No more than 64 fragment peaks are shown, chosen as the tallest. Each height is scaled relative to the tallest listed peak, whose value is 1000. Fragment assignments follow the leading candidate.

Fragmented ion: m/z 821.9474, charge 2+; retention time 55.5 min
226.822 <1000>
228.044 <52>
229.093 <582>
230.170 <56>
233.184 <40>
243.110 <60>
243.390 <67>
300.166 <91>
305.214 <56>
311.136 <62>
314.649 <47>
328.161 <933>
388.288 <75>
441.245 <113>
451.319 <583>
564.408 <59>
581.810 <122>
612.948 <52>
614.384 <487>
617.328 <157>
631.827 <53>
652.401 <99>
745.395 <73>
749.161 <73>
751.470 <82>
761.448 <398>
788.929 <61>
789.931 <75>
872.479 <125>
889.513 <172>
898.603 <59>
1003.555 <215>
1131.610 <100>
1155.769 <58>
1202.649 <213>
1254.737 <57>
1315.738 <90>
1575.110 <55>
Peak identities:
229.093	b2
243.110	internal QN
300.166	a3
305.214	cleaved tag
311.136	b3-NH3
328.161	b3
441.245	b4
451.319	y1
614.384	y2
761.448	y3
872.479	y4-NH3
889.513	y4
1003.555	y5
1131.610	y6
1202.649	y7
1315.738	y8
Putative peptide: NNVIAQNQFYK(tmtpro)
Conf.: 99%
Formula: C68[13C]7H116N18[15N]2O21 | Monoisotopic mass: 1641.8799 Da | Precursor error: +0.2 ppm | Matched intensity: 63% | Cleavages seen: 9 of 10 | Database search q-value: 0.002 | Protein match: Right handed beta helix domain-containing protein (Bd1141, Q6MNU3) | Residues: 337-347 | Taxon: Bdellovibrio bacteriovorus | Observed mass: 1641.880 Da

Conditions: The digesting enzyme was trypsin. MS/MS acquired on Orbitrap Fusion Lumos.